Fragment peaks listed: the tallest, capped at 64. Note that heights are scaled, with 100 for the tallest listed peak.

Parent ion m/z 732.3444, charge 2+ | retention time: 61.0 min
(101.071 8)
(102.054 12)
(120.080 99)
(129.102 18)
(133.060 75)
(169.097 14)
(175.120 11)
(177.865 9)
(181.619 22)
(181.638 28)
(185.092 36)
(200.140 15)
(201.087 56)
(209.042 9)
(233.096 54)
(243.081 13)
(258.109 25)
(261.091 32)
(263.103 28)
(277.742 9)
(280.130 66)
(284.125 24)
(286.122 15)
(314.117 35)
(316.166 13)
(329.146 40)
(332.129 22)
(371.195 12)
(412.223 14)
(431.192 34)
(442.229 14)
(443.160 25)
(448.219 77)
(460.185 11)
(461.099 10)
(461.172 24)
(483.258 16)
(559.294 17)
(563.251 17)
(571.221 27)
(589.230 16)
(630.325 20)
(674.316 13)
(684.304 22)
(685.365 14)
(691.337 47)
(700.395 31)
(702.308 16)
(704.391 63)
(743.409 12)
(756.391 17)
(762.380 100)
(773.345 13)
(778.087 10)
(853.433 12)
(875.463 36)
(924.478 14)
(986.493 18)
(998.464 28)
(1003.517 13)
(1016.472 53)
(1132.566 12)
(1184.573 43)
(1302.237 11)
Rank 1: EMAEQIAKDPAFN, probability 0.99
PTMs: none
Monoisotopic mass: 1462.6762 Da
Precursor error: -1.4 ppm
Bonds covered: 10 of 12
Observed mass: 1462.674 Da
Specificity: one end was not made by the enzyme
Order taken from the database: E1-M2, P10-A11
Ions assigned: 133.06 -> y1, 280.13 -> y2, 448.22 -> y4, 563.25 -> y5, 691.34 -> y6, 762.38 -> y7, 875.46 -> y8, 1003.52 -> y9, 1132.57 -> y10, 261.09 -> b2, 332.13 -> b3, 461.17 -> b4, 589.23 -> b5, 702.31 -> b6, 773.35 -> b7, 1016.47 -> b9, 1184.57 -> b11, 263.10 -> y2-NH3, 431.19 -> y4-NH3, 674.32 -> y6-NH3, 986.49 -> y9-NH3, 243.08 -> b2-H2O, 314.12 -> b3-H2O, 443.16 -> b4-H2O, 571.22 -> b5-H2O, 684.30 -> b6-H2O, 442.23 -> b8-H2O^2, 998.46 -> b9-H2O, 102.05 -> a1, 233.10 -> a2, 169.10 -> internal PA, 200.14 -> internal AK, 201.09 -> internal AE, 258.11 -> internal EQ, 284.13 -> internal DPA, 316.17 -> internal PAF, 329.15 -> internal AEQ, 371.20 -> internal EQI, 412.22 -> internal AKDP, 460.19 -> internal MAEQ, 101.07 -> imm. Q, 120.08 -> imm. F

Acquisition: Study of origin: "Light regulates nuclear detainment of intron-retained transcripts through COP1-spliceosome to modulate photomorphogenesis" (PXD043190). The origin of the sample is Arabidopsis thaliana. Recorded for this sample: genotype: DCS1 overexpression (YFP tag); treatment: immunoprecipitation bait DCS1 (YFP tag). Peptides were generated by digestion with trypsin. Which instrument and fragmentation? Orbitrap Fusion and HCD.